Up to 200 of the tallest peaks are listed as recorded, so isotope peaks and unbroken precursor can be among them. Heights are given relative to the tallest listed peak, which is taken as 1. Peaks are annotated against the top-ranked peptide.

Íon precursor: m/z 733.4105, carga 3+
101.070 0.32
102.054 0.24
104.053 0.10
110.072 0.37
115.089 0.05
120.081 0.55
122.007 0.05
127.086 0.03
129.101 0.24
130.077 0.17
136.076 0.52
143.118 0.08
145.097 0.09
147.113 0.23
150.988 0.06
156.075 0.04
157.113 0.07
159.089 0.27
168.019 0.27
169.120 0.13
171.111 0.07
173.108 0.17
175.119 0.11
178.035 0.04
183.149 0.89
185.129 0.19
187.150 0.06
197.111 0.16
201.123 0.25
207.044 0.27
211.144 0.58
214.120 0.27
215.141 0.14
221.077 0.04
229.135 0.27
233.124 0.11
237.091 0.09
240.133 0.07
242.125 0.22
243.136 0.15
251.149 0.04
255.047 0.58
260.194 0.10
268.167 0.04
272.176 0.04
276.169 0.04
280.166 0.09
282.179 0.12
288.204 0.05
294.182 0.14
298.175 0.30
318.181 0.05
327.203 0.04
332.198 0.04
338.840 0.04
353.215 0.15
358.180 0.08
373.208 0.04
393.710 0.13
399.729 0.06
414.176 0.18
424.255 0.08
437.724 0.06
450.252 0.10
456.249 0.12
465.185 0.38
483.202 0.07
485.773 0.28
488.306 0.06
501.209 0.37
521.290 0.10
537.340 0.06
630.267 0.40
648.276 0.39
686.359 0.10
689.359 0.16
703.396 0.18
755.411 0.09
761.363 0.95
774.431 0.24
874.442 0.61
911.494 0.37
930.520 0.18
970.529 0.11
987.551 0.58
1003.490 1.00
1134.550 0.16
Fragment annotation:
| m/z | ion |
|---|---|
| 147.113 | y1 +K |
| 260.194 | y2 +L |
| 488.306 | y4 +EV |
| 703.396 | y6 +SQ |
| 774.431 | y7 +A |
| 930.520 | y9 +GV |
| 987.551 | y10 +G |
| 689.359 | b7 |
| 970.529 | b10 +PLA |
| 129.101 | y1-18 |
| 686.359 | y6-17 |
| 145.097 | a2 |
| 101.070 | imm Q |
| 102.054 | imm E |
| 120.081 | imm F |
Best hit: TAQGFLAPLAAAVGGVASQEVLK
Posterior probability: 0.90
Also possible: none
Modified residues: none | Elemental formula: C99H164N26O30 | Mass error: -0.5 ppm | Intensity explained: 19% | Bonds covered: 9 of 22 | Protein: Ubiquitin-like modifier-activating enzyme 6 (UBA6, A0A8V0XNP1) | Order taken from the database: T1-A7, P8-A10, A11-V13, G15-V16, S18-Q19, E20-V21

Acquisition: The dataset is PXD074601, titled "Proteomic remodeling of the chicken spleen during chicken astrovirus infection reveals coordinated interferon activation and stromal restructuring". Material from Gallus gallus was analysed. Sample details: strain: specific-pathogen-free White Leghorn; material: spleen; time: 4 days post-infection. The peptides come from proteins digested with trypsin. The measurements were made on Q Exactive.